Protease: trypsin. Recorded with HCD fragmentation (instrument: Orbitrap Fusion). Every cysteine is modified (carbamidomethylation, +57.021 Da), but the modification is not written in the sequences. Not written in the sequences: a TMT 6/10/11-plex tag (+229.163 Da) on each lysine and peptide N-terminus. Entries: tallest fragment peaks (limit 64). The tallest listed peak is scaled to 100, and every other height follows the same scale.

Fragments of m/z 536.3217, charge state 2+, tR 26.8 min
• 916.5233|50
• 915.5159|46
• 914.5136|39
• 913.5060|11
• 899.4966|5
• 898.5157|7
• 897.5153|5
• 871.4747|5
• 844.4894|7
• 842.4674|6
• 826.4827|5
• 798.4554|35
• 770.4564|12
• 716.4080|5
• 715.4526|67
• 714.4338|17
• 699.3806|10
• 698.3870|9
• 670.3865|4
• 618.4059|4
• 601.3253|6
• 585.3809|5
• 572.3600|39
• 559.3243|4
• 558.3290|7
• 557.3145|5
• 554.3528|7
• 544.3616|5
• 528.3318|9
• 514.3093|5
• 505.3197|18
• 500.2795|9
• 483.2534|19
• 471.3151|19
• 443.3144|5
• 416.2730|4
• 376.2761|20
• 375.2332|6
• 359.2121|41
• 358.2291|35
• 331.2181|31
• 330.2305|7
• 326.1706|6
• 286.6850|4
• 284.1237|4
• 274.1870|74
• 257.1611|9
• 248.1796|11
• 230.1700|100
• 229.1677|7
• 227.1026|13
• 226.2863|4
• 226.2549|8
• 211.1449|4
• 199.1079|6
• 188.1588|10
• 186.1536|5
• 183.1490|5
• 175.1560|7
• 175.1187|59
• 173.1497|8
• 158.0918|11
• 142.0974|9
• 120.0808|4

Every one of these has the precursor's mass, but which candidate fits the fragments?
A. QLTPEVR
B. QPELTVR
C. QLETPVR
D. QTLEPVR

Answer A: QLTPEVR. Match counts for b and y ions: 9 for A, 6 for B, 7 for C and 7 for D.

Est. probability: 0.90
Fragment matches: {"175.1187": "y1", "274.1870": "y2", "500.2795": "y4", "601.3253": "y5", "358.2291": "b1", "471.3151": "b2", "572.3600": "b3", "798.4554": "b5", "897.5153": "b6", "158.0918": "y1-NH3", "257.1611": "y2-NH3", "483.2534": "y4-NH3", "554.3528": "b3-H2O", "330.2305": "a1", "443.3144": "a2", "544.3616": "a3", "770.4564": "a5", "326.1706": "PEV internal", "230.1700": "intact tag"}